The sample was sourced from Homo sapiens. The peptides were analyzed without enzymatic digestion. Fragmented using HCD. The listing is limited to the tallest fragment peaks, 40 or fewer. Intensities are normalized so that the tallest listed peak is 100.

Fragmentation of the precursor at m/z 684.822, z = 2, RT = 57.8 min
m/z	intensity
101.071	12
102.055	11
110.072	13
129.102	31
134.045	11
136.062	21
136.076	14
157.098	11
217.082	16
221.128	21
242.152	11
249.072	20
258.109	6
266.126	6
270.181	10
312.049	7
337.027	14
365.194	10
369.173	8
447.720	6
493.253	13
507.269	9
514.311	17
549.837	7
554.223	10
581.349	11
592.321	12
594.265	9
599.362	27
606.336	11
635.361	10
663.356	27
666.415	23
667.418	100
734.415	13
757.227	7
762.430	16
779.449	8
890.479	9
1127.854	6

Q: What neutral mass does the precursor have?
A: The m/z less the proton mass (1.00728), all multiplied by 2, is 1367.629 Da.

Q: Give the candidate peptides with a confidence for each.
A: GVLQGHAVQETDD (0.99)

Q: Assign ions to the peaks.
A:
imm(Q) 101.071
imm(E) 102.055
imm(H) 110.072
a2 129.102
y1 134.045
b2 157.098
y2 249.072
int. GHA 266.126
b3 270.181
int. GHAV 365.194
b6 592.321
a7 635.361
b7 663.356
b8 762.430
b9 890.479

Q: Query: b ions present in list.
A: b2, b3, b6, b7, b8 and b9.

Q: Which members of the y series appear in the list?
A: y1 and y2.

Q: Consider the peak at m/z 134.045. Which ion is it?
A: Peak at m/z 134.045, assigned y1: the last residue (D), charge 1+.